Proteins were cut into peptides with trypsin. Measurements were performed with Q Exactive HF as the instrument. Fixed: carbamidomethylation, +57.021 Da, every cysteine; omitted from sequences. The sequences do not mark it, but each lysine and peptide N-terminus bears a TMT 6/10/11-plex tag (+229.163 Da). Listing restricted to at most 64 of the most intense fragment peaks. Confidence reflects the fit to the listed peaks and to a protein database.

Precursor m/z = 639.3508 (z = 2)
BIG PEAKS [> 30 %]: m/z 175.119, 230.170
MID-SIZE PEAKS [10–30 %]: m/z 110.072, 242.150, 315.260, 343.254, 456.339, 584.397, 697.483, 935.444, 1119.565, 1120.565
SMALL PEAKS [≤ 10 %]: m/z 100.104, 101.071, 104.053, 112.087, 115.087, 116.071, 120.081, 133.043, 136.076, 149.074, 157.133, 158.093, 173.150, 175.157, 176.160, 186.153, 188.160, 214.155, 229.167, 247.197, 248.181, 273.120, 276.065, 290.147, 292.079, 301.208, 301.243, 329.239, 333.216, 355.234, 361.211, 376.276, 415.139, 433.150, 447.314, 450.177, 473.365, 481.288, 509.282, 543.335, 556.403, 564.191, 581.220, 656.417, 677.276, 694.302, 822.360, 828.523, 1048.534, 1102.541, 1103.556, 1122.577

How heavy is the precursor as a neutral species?
1276.687 Da [(m/z − 1.00728) × 2].

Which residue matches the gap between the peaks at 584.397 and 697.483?
A residue mass of 113.084, that of leucine or isoleucine (L/I), matches the observed gap of 113.086.

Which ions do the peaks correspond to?
175.12 = y1+, 290.15 = y2+, 450.18 = y3+, 581.22 = y4+, 694.30 = y5+, 822.36 = y6+, 935.44 = y7+, 343.25 = b1+, 456.34 = b2+, 584.40 = b3+, 697.48 = b4+, 828.52 = b5+, 158.09 = y1-NH3+, 273.12 = y2-NH3+, 433.15 = y3-NH3+, 564.19 = y4-NH3+, 677.28 = y5-NH3+, 315.26 = a1+, 556.40 = a3+, 214.16 = int(LQ-CO), 242.15 = int(LQ), 276.07 = int(CD), 292.08 = int(MC), 355.23 = int(LQI), 101.07 = imm(Q), 104.05 = imm(M), 112.09 = imm(R-NH3), 133.04 = imm(C(cam)), 230.17 = tag ion

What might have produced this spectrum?
* ILQIMCDR | 0.99